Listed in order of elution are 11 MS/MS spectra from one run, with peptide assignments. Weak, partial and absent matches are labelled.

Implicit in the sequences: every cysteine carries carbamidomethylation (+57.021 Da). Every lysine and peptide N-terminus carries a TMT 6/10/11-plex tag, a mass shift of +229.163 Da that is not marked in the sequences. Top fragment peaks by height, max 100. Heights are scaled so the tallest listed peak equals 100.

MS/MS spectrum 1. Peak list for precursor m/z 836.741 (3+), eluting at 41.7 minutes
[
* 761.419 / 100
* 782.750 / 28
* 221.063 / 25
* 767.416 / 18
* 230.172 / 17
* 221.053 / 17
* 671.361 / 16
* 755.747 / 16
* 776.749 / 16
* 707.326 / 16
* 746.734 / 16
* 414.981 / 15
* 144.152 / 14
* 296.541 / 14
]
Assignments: no assignments
Rank 1: unknown
Precursor neutral mass: 2507.201 Da

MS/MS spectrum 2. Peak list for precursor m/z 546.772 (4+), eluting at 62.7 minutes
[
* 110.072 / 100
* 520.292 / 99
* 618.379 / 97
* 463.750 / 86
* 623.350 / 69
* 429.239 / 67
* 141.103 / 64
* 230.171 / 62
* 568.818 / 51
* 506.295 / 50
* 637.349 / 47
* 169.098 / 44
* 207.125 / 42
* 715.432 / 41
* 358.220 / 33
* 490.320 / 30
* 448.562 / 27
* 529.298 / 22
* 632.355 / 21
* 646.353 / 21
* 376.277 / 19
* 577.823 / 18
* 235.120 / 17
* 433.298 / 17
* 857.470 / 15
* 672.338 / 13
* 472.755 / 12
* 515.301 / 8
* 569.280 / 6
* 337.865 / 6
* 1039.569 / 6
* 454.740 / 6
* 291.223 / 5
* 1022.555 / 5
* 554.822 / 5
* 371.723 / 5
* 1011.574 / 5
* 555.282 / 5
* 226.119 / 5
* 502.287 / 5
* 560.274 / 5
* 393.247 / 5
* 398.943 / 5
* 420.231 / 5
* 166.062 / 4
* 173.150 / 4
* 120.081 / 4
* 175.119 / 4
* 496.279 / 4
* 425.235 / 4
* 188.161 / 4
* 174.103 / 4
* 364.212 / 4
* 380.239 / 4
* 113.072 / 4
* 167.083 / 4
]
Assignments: no assignments
Rank 1: none found
Precursor neutral mass: 2183.059 Da

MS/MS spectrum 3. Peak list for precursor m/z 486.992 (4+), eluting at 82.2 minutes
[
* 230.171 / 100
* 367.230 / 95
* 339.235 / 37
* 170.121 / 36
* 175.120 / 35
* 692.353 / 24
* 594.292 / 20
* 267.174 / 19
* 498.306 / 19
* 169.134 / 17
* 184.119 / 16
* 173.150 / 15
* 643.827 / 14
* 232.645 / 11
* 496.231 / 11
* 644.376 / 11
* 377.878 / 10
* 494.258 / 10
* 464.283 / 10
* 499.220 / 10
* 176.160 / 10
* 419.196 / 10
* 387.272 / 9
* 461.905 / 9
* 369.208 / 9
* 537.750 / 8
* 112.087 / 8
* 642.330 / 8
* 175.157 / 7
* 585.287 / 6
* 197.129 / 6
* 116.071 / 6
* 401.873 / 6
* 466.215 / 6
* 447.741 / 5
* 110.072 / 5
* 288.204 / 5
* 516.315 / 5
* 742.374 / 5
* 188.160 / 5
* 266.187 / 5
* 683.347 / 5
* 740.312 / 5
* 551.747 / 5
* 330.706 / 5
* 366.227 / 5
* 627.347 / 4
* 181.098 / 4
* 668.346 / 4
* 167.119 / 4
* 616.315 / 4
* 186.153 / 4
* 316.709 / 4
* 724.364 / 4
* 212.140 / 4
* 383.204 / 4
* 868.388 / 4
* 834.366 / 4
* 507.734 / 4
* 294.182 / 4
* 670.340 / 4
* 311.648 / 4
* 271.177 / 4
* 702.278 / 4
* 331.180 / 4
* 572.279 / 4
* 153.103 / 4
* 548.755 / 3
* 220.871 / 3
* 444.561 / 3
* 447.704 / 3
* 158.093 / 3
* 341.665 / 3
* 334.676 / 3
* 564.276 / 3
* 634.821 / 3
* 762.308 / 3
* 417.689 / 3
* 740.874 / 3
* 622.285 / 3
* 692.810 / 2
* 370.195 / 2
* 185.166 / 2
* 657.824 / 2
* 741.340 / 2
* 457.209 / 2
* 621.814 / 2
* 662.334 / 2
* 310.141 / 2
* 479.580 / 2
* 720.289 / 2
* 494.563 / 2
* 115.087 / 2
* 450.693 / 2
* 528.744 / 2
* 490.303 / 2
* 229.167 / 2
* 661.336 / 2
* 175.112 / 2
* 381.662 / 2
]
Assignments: no assignments
Rank 1: unknown
Precursor neutral mass: 1943.939 Da

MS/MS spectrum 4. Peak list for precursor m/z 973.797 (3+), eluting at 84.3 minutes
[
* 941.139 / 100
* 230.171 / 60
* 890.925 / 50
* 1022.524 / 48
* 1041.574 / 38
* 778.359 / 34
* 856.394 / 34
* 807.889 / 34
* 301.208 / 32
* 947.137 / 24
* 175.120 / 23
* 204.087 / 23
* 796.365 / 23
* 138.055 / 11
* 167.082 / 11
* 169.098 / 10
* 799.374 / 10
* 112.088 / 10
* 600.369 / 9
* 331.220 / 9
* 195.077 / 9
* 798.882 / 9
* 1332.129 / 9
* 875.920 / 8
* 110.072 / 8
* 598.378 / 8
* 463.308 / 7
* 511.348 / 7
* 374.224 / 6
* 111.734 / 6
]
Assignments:
* 112.088 = immonium R-17
* 175.120 = y1
* 230.171 = whole tag
* 301.208 = b1
* 331.220 = y2
* 511.348 = b3
* 598.378 = b4
* 798.882 = y15-18^2+
* 799.374 = y15-17^2+
* 807.889 = y15^2+
* 890.925 = y17-98^2+
* 941.139 = precursor-98^3+
* 1041.574 = b8
Rank 1: APISLSQDPS[Phospho]PPLNGSTTSCGPDRR [0.80]; else another sequence or form [0.20]
Precursor neutral mass: 2918.369 Da

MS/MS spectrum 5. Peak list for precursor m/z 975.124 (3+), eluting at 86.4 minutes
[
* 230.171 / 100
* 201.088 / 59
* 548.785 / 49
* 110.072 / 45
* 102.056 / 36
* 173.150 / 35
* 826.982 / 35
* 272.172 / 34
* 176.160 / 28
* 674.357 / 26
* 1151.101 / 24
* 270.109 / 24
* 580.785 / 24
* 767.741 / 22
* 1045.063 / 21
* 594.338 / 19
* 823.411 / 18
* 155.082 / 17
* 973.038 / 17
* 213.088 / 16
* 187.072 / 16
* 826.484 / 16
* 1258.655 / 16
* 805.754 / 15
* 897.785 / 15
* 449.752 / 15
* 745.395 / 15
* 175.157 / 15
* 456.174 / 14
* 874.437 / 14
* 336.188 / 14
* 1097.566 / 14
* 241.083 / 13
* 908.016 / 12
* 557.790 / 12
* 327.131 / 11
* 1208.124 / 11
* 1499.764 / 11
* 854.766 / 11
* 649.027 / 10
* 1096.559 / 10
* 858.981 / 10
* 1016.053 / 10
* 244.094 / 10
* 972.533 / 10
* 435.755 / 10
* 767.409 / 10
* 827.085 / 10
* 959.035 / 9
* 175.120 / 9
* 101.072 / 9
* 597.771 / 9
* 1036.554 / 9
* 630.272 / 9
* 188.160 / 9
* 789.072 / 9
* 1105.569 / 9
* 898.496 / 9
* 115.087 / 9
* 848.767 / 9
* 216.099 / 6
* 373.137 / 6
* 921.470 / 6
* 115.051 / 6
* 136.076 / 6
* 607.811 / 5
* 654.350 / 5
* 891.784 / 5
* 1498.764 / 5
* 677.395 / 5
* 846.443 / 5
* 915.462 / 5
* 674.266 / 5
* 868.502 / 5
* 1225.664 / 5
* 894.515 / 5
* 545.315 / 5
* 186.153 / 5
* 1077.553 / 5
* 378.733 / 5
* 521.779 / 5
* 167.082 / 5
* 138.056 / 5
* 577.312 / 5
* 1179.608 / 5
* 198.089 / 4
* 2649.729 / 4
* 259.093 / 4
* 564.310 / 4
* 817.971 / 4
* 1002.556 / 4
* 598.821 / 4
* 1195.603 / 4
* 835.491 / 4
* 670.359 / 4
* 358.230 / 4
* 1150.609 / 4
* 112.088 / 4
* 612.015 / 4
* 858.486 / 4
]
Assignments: no assignments
Rank 1: unidentified
Precursor neutral mass: 2922.350 Da

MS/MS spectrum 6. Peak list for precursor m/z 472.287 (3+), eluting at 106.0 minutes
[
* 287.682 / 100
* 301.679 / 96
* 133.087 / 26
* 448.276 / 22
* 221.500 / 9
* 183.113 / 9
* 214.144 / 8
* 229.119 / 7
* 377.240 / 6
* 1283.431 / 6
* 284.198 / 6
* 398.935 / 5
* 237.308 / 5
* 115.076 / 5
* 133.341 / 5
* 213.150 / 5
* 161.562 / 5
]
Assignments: no assignments
Rank 1: none found
Precursor neutral mass: 1413.839 Da

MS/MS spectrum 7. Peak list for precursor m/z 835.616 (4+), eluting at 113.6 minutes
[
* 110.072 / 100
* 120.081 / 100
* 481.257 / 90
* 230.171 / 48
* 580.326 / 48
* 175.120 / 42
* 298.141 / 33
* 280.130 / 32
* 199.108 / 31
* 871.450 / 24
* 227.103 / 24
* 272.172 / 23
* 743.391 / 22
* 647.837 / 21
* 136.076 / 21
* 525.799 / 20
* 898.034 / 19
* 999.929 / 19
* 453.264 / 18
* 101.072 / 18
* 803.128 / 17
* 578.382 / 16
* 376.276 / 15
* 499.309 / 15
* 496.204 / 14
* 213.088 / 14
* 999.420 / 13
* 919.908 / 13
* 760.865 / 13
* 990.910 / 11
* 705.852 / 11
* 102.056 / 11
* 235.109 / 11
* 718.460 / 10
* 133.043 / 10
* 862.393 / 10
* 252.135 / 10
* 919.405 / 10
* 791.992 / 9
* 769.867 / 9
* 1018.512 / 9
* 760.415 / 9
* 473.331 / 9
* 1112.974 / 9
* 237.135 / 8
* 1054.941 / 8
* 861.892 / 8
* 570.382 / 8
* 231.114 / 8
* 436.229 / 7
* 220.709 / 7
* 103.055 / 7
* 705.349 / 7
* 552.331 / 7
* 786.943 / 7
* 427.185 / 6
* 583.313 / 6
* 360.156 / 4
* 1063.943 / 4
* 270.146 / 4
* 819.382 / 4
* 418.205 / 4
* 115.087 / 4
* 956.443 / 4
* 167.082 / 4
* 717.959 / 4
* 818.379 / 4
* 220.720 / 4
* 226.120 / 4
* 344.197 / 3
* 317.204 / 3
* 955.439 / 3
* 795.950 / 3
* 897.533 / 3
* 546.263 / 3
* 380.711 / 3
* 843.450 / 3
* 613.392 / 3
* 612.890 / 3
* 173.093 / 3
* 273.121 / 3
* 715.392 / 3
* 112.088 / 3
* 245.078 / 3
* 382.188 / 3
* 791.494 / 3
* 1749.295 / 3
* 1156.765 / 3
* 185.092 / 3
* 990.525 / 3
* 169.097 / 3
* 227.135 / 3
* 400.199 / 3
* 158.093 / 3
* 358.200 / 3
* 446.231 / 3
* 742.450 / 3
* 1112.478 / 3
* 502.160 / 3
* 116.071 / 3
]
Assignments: no assignments
Rank 1: no peptide assigned
Precursor neutral mass: 3338.435 Da

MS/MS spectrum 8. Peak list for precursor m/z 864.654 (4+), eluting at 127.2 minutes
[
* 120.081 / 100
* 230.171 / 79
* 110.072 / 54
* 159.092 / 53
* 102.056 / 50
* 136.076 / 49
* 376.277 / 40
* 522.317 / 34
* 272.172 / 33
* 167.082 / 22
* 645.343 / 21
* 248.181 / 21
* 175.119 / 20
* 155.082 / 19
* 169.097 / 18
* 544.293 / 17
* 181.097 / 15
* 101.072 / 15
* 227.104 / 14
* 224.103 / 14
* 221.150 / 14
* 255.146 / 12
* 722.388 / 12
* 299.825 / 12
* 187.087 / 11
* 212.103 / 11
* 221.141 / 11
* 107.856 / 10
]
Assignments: no assignments
Rank 1: not identified
Precursor neutral mass: 3454.587 Da

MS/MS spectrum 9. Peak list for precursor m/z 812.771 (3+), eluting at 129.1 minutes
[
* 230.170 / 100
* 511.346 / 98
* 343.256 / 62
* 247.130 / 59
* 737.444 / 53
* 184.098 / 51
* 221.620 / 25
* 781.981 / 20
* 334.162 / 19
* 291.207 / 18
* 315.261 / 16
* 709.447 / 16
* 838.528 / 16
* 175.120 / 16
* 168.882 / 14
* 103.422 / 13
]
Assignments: no assignments
Rank 1: not identified
Precursor neutral mass: 2435.291 Da

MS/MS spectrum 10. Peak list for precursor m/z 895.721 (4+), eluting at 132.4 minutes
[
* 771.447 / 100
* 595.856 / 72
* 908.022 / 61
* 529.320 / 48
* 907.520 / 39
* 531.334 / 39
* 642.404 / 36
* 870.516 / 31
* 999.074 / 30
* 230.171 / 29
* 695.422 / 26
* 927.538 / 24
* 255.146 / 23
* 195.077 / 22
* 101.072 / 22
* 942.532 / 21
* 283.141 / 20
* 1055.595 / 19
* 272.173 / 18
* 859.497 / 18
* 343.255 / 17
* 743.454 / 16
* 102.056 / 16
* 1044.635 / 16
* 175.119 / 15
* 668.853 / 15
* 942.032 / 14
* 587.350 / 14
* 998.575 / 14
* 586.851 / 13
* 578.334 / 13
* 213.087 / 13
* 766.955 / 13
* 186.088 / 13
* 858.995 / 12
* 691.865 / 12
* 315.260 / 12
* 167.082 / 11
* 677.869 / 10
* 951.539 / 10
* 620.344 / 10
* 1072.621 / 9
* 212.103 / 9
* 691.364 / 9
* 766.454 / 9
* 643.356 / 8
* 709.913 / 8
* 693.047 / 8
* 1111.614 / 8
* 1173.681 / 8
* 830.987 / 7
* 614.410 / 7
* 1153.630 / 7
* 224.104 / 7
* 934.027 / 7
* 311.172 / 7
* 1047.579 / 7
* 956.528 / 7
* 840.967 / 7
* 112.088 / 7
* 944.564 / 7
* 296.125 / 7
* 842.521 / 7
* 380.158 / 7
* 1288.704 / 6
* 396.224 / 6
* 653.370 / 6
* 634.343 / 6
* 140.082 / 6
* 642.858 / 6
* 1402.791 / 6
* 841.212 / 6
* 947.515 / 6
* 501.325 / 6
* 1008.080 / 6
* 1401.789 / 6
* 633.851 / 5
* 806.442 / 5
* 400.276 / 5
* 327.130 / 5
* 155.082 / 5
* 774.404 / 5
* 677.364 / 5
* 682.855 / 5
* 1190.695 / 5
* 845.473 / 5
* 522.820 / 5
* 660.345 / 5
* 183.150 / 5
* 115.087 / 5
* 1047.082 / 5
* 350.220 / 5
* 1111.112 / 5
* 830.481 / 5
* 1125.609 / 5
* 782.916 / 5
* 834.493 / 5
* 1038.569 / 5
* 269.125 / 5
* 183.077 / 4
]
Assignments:
* 101.072 = immonium Q
* 102.056 = immonium E
* 230.171 = whole tag
* 315.260 = a1
* 343.255 = b1
* 653.370 = y10^2+
* 709.913 = y11^2+
* 766.454 = y12^2+
* 766.955 = y12^2+ iso1
* 859.497 = y13^2+
* 1288.704 = y10-17
* 1401.789 = y11-17
* 1402.791 = y11-17 iso1
Rank 1: LLWS[Phospho]TKEPS[Phospho]DSWLIASLDLQNTSK [0.10]; else LLWS[Phospho]T[Phospho]KEPSDSWLIASLDLQNTSK [0.10]; else LLWS[Phospho]TKEPSDS[Phospho]WLIASLDLQNTSK [0.10]; else another sequence or form [0.70]
Precursor neutral mass: 3578.855 Da

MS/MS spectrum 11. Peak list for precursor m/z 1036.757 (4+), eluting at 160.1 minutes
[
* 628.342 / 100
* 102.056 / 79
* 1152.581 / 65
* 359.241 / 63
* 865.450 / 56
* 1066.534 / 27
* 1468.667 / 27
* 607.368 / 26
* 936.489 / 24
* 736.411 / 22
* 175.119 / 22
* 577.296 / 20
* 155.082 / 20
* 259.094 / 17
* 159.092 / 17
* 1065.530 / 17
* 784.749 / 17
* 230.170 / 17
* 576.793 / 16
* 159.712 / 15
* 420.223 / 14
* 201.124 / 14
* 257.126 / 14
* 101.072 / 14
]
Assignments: no assignments
Rank 1: no confident match
Precursor neutral mass: 4142.999 Da

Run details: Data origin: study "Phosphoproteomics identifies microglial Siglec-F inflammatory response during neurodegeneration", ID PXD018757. Source species: Mus musculus. Sample details: method: TMT labelled, phosphopeptide enrichment, LC-MS/MS. The sample was digested using trypsin. Fragment ions were generated by HCD.